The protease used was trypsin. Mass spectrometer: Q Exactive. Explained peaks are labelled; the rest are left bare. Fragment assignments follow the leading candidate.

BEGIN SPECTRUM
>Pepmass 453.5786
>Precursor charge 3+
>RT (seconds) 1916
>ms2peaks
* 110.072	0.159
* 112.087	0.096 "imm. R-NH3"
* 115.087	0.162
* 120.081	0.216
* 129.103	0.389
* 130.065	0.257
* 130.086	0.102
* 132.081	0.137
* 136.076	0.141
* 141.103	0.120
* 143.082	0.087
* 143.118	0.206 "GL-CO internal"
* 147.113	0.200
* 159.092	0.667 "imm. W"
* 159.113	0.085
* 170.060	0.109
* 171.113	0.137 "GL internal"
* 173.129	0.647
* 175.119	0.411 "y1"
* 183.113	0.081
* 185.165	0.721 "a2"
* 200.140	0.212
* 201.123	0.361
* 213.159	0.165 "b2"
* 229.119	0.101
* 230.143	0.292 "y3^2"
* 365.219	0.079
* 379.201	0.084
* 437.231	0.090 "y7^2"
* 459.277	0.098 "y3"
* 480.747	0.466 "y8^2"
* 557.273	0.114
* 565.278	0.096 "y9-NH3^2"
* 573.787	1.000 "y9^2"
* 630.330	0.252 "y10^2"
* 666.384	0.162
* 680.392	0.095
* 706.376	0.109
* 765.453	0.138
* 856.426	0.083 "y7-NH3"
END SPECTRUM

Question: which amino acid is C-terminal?
Arginine, written R.

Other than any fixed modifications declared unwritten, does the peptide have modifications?
No, there is none to report.

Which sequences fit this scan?
VLWSGLEDQRR [very high, 99%]

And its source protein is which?
Integrin alpha-3 (Itga3, Q62470), residues 147 to 157.

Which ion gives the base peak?
m/z 573.787: y9^2, the last 9 residues (WSGLEDQRR), charge 2+.

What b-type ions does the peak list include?
b2.